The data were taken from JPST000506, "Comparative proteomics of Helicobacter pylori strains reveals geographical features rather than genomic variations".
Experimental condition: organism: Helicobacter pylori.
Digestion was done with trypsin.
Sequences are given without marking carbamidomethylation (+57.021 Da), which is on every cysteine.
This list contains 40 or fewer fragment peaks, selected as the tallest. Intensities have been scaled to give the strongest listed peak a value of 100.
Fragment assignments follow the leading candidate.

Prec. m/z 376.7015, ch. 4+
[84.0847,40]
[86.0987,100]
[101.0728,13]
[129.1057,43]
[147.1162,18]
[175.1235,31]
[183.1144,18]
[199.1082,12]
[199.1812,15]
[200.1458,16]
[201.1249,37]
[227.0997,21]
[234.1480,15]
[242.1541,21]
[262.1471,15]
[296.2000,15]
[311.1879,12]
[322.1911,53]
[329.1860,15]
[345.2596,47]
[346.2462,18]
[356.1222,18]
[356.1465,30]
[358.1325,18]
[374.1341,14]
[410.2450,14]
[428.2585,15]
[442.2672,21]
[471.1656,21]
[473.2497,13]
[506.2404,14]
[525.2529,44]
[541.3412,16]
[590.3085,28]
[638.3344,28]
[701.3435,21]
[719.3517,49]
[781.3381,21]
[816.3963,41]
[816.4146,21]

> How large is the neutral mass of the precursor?
The neutral mass is 1502.777 Da, from (m/z − 1.00728) × 4.

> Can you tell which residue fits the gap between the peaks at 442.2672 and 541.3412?
Gap: 99.0740 | Match: valine (V) | Residue mass: 99.0684

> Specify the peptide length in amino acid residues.
Length: 13 residues.

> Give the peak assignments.
ion	m/z
imm. L/I	86.10
imm. Q	101.07
b2-H2O	183.11
b2	201.12
b3-H2O	296.20
int SIQ	329.19
y3	346.25
int PEE	356.15
b4	442.27
b5	541.34
y5	590.31
y6-H2O	701.34
y6	719.35
y7	816.41

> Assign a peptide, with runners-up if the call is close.
LSIQVM(ox)PEEDAKK
Certainty: secure, 99%

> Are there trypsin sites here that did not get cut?
The enzyme failed to cut after K12, giving a count of 1.

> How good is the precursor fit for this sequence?
The m/z calculates to 376.6985, so the error is +7.9 ppm.